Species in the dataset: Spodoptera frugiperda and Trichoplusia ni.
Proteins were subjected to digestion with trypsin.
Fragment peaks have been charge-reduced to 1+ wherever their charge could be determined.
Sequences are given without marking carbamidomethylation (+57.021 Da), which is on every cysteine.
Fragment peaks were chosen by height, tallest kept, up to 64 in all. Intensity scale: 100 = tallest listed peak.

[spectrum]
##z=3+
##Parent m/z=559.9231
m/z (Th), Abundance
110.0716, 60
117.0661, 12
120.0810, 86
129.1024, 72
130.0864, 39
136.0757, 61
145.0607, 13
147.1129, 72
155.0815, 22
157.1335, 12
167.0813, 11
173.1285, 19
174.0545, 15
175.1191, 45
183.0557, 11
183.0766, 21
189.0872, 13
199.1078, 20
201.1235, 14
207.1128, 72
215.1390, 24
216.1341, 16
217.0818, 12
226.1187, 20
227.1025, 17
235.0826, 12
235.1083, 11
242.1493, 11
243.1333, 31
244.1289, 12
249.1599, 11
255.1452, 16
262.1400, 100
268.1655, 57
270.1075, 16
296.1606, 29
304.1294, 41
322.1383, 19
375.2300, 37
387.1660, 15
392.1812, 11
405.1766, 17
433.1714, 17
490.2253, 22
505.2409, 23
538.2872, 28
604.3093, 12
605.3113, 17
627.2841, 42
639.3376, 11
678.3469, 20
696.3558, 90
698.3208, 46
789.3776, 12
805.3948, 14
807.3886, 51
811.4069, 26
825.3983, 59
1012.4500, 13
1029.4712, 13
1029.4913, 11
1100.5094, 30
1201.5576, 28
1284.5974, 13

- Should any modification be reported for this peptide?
  Yes, the peptide carries oxidation on M4 and dioxidation on W7.

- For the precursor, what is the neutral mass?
  A neutral mass of 1676.747 Da follows from (m/z − 1.00728) × 3.

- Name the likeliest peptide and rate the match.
  ISEM[+15.9949]TAW[+31.9898]LAHDAER, probability 0.90

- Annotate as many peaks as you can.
  110.0716 [immonium H], 698.3208 [y6], 175.1191 [y1], 627.2841 [y5], 1100.5094 [y9], 1201.5576 [y10], 811.4069 [y7], 490.2253 [y4], 173.1285 [a2], 201.1235 [b2], 1012.4500 [y8-NH3], 1284.5974 [y11-CH4SO], 1029.4712 [y8]